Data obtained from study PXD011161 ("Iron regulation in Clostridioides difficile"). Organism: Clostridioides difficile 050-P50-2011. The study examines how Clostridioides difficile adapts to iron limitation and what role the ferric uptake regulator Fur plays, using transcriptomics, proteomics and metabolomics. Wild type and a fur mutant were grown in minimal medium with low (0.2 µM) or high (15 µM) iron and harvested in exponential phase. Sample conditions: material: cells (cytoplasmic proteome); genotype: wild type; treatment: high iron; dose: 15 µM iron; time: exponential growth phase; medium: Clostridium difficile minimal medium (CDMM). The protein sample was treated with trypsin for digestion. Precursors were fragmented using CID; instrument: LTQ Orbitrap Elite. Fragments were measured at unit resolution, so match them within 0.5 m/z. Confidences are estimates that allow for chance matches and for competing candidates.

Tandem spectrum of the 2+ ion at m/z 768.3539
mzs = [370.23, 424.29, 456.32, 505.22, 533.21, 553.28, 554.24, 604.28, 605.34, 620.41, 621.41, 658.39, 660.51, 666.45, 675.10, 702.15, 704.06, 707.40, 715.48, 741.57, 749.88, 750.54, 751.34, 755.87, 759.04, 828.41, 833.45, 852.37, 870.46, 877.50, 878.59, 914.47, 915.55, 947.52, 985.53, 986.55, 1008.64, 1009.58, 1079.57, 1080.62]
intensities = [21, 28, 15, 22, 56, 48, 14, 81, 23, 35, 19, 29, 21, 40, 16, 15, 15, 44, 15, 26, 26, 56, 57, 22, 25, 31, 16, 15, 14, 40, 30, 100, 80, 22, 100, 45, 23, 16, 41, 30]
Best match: ESGGGYAFTLENYK
Conf.: almost certain
Mods: none
Error: -0.5 ppm
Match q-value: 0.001
Order not shown by the fragments: G3-Y6, F8-T9, N12-K14
Peak identities: {"y7": 914.47, "y8": 985.53, "b7-H2O": 604.28, "b8-H2O": 751.34, "b6-H2O": 533.21, "y4": 553.28, "y8 isotope": 986.55, "y5": 666.45, "y3": 424.29, "b7-H2O isotope": 605.34, "y12 2+": 660.51, "b5-H2O": 370.23, "b9-H2O": 852.37, "y13 2+": 704.06, "b9": 870.46, "y4 isotope": 554.24}